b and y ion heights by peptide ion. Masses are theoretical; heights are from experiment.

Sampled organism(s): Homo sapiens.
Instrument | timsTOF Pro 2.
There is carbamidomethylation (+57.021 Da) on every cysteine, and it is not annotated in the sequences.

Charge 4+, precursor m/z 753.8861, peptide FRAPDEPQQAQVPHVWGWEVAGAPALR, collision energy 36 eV
peak 456.29 40.3 (y4+),
peak 471.23 27.1 (b8++),
peak 527.33 85.2 (y5+),
peak 584.35 59.7 (y6+),
peak 587.29 62.3 (b5+),
peak 634.80 13.3 (b11++),
peak 655.39 54.6 (y7+),
peak 716.34 47.9 (b6+),
peak 754.46 42.8 (y8+),
peak 801.39 37.7 (b14++),
peak 813.39 42.8 (b7+),
peak 850.93 33.7 (b15++),
peak 872.97 58.7 (y16++),
peak 937.00 60.2 (y17++),
peak 941.45 33.7 (b8+),
peak 943.97 49.5 (b16++),
peak 972.48 50.0 (b17++),
peak 972.52 54.1 (y18++),
peak 1065.52 60.7 (b18++),
peak 1126.60 39.8 (y11+),
peak 1130.04 100.0 (b19++),
peak 1179.57 78.6 (b20++),
peak 1279.12 44.9 (b23++),
peak 1367.67 54.6 (b12+)

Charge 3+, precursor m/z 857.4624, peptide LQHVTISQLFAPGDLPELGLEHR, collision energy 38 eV
peak 379.21 91.8 (b3+),
peak 454.25 43.2 (b8++),
peak 478.28 38.6 (b4+),
peak 510.80 100.0 (b9++),
peak 532.30 76.8 (y9++),
peak 554.30 84.5 (y4+),
peak 579.32 28.6 (b5+),
peak 584.33 56.8 (b10++),
peak 611.33 79.5 (y5+),
peak 618.32 22.7 (y11++),
peak 619.85 53.2 (b11++),
peak 666.85 68.7 (y12++),
peak 702.37 37.7 (y13++),
peak 754.40 77.7 (b14++),
peak 779.44 63.2 (b7+),
peak 810.94 54.1 (b15++),
peak 853.45 54.1 (y7+),
peak 859.47 57.3 (b16++),
peak 907.50 34.5 (b8+),
peak 950.51 47.3 (y8+),
peak 1009.04 23.6 (b19++),
peak 1020.58 30.9 (b9+),
peak 1063.59 20.9 (y9+),
peak 1165.12 86.4 (y21++),
peak 1178.62 30.0 (y10+),
peak 1238.69 22.3 (b11+),
peak 1332.69 25.5 (y12+)

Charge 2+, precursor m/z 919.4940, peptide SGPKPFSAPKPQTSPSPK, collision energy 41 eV
peak 370.21 91.0 (b4+),
peak 614.33 100.0 (b6+),
peak 616.33 51.9 (y6+),
peak 772.40 90.2 (b8+),
peak 997.55 47.4 (b10+),
peak 1137.63 35.3 (y11+),
peak 1468.78 88.0 (y14+)

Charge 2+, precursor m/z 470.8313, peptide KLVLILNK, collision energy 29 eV
peak 261.16 72.0 (y2+),
peak 374.24 100.0 (y3+),
peak 454.34 31.3 (b4+),
peak 487.32 28.0 (y4+),
peak 567.42 57.8 (b5+),
peak 600.41 55.5 (y5+),
peak 680.51 13.7 (b6+),
peak 699.48 46.0 (y6+),
peak 812.56 51.7 (y7+)

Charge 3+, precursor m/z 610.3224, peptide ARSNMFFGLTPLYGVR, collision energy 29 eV
peak 403.23 86.5 (y7++),
peak 563.28 100.0 (b10++),
peak 801.41 73.6 (y14++),
peak 805.46 69.6 (y7+),
peak 1222.60 53.4 (b11+),
peak 1335.69 70.3 (b12+)

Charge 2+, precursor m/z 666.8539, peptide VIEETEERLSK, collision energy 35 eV
peak 342.20 35.5 (b3+),
peak 347.23 24.6 (y3+),
peak 471.24 100.0 (b4+),
peak 632.37 49.7 (y5+),
peak 701.34 95.1 (b6+),
peak 761.42 63.9 (y6+),
peak 830.38 48.6 (b7+),
peak 862.46 77.6 (y7+),
peak 986.48 55.8 (b8+),
peak 991.51 52.4 (y8+),
peak 1099.56 34.4 (b9+),
peak 1120.55 88.5 (y9+),
peak 1186.59 42.1 (b10+),
peak 1233.63 69.4 (y10+)

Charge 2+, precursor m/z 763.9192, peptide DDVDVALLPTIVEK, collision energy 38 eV
peak 375.22 40.1 (y3+),
peak 445.16 100.0 (b4+),
peak 544.22 38.2 (b5+),
peak 615.26 63.7 (b6+),
peak 686.41 36.3 (y6+),
peak 728.35 80.3 (b7+),
peak 799.49 72.6 (y7+),
peak 841.43 21.7 (b8+),
peak 912.58 45.8 (y8+),
peak 983.61 54.2 (y9+),
peak 1082.68 53.5 (y10+),
peak 1197.71 51.6 (y11+)

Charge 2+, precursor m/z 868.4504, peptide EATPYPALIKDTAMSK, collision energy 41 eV
peak 365.19 100.0 (y3+),
peak 399.19 95.8 (b4+),
peak 537.27 60.5 (y5+),
peak 562.25 62.2 (b5+),
peak 780.39 75.6 (y7+),
peak 843.42 80.7 (b8+),
peak 1174.65 95.0 (y11+),
peak 1199.63 67.2 (b11+),
peak 1434.77 60.5 (y13+)

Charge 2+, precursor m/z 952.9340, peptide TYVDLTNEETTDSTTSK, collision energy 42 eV
peak 335.19 53.4 (y3+),
peak 364.19 70.6 (b3+),
peak 479.21 63.2 (b4+),
peak 523.27 72.6 (y5+),
peak 592.30 49.0 (b5+),
peak 638.30 53.9 (y6+),
peak 693.35 100.0 (b6+),
peak 739.35 26.5 (y7+),
peak 840.39 99.0 (y8+),
peak 936.43 23.5 (b8+),
peak 1065.47 22.5 (b9+),
peak 1098.48 62.7 (y10+),
peak 1212.52 35.8 (y11+),
peak 1313.57 44.1 (y12+),
peak 1426.65 76.0 (y13+),
peak 1541.68 26.0 (y14+)

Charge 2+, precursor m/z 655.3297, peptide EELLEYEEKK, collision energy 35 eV
peak 259.09 100.0 (b2+),
peak 275.21 54.7 (y2+),
peak 372.18 57.0 (b3+),
peak 696.36 84.4 (y5+),
peak 825.40 57.8 (y6+),
peak 938.48 91.4 (y7+),
peak 1051.57 71.9 (y8+)

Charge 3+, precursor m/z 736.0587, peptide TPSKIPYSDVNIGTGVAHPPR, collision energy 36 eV
peak 414.23 63.0 (b4+),
peak 495.25 11.5 (b9++),
peak 502.79 80.7 (y10++),
peak 506.28 93.2 (y4+),
peak 527.32 45.8 (b5+),
peak 544.78 75.5 (b10++),
peak 601.81 59.4 (b11++),
peak 609.34 69.8 (y12++),
peak 658.35 71.3 (b12++),
peak 676.39 69.3 (y6+),
peak 737.38 48.4 (b14++),
peak 787.43 38.0 (b7+),
peak 840.43 42.7 (y16++),
peak 891.48 100.0 (y9+),
peak 989.49 72.4 (b9+),
peak 1004.53 25.0 (y19++),
peak 1004.56 52.6 (y10+),
peak 1118.61 42.2 (y11+),
peak 1202.61 38.0 (b11+),
peak 1315.69 40.6 (b12+)

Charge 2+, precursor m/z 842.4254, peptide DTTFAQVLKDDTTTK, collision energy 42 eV
peak 318.13 78.0 (b3+),
peak 349.21 79.9 (y3+),
peak 450.26 65.2 (y4+),
peak 465.20 72.6 (b4+),
peak 536.24 59.1 (b5+),
peak 680.31 53.7 (y6+),
peak 763.36 46.3 (b7+),
peak 808.40 46.9 (y7+),
peak 876.45 19.5 (b8+),
peak 921.49 100.0 (y8+),
peak 1020.56 34.8 (y9+),
peak 1119.57 43.9 (b10+),
peak 1148.62 46.3 (y10+),
peak 1219.65 57.3 (y11+),
peak 1234.59 52.4 (b11+),
peak 1335.64 38.4 (b12+),
peak 1366.72 50.6 (y12+),
peak 1467.77 33.5 (y13+)

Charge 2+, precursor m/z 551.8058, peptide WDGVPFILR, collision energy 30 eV
peak 288.20 2.4 (y2+),
peak 302.11 15.5 (b2+),
peak 359.14 13.1 (b3+),
peak 401.29 6.3 (y3+),
peak 458.20 8.2 (b4+),
peak 548.36 10.5 (y4+),
peak 555.26 0.6 (b5+),
peak 645.41 100.0 (y5+),
peak 744.48 7.9 (y6+),
peak 801.50 25.9 (y7+),
peak 916.53 10.8 (y8+)

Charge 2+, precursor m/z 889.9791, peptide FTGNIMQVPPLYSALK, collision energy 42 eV
peak 418.27 86.9 (y4+),
peak 420.19 56.2 (b4+),
peak 533.27 64.3 (b5+),
peak 581.33 51.1 (y5+),
peak 664.31 65.7 (b6+),
peak 791.47 57.7 (y7+),
peak 888.52 89.8 (y8+),
peak 891.44 100.0 (b8+),
peak 987.59 32.1 (y9+),
peak 1246.69 55.5 (y11+)